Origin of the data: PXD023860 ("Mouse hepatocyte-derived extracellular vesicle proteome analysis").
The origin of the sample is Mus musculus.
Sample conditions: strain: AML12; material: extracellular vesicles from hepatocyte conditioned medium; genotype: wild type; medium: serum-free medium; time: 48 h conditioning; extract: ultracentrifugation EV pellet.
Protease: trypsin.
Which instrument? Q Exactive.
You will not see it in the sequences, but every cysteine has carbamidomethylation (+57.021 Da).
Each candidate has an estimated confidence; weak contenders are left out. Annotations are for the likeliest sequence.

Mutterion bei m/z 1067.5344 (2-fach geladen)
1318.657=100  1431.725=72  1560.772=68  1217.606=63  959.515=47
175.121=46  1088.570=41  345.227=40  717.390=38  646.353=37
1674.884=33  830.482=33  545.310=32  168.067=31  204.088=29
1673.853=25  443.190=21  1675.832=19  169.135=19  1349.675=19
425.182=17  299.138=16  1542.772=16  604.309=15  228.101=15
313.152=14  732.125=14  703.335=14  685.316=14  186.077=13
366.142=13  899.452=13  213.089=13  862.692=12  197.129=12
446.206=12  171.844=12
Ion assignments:
175.121  y1 +R
345.227  y3 +AV
545.310  y5 +AE
646.353  y6 +T
717.390  y7 +A
830.482  y8 +L
959.515  y9 +E
1088.570  y10 +E
1217.606  y11 +E
1318.657  y12 +T
1431.725  y13 +L
1560.772  y14 +E
1673.853  y15 +L
703.335  b8
1542.772  y14-H2O
443.190  b6-H2O
685.316  b8-H2O
899.452  b10-H2O
Plausible peptides:
1. GSASSALELTEEELATAEAVR (prob. 0.99)
Modifications: none
Mass error: +4.9 ppm
Share of listed intensity explained: 69%
Cleavages seen: 13 of 20
Protein match: Cytosolic 10-formyltetrahydrofolate dehydrogenase (Aldh1l1, Q8R0Y6)
Precursor neutral mass: 2133.054 Da